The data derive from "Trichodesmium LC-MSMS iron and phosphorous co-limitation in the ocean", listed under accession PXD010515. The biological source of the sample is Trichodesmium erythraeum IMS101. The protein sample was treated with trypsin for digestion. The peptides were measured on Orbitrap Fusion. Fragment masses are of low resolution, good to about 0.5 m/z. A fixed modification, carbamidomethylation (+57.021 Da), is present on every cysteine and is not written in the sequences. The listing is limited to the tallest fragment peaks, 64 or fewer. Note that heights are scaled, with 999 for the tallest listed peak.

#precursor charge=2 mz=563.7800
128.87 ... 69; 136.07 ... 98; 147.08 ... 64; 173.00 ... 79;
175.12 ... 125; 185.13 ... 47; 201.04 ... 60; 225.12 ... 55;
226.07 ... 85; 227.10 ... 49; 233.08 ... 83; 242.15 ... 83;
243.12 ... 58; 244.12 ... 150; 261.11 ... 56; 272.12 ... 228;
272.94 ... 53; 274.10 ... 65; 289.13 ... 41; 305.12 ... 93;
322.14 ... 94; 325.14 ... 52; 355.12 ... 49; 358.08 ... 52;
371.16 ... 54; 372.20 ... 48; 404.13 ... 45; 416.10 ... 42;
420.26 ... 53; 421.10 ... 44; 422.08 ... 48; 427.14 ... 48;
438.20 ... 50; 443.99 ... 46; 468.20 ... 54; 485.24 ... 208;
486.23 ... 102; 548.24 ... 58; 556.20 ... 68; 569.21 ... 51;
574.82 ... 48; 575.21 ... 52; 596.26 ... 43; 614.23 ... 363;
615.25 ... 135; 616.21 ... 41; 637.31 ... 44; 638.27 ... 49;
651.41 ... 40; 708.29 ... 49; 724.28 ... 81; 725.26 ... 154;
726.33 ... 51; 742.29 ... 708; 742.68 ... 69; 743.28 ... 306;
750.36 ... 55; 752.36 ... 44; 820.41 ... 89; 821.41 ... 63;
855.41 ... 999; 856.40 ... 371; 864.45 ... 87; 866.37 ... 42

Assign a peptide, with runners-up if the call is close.
DGVLQEYFR
Est. probability: 99%
Competing matches: none

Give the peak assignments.
136.07 is imm. Y, 173.00 is b2, 175.12 is y1, 244.12 is a3, 272.12 is b3, 305.12 is y2-NH3, 322.14 is y2, 468.20 is y3-NH3, 485.24 is y3, 596.26 is y4-H2O, 614.23 is y4, 615.25 is y4 M+1, 724.28 is y5-H2O, 725.26 is y5-NH3, 726.33 is y5-NH3 M+1, 742.29 is y5, 855.41 is y6, 856.40 is y6 M+1

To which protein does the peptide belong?
Type II secretion system protein E (Tery_1748, Q114R6), residues 320 to 328.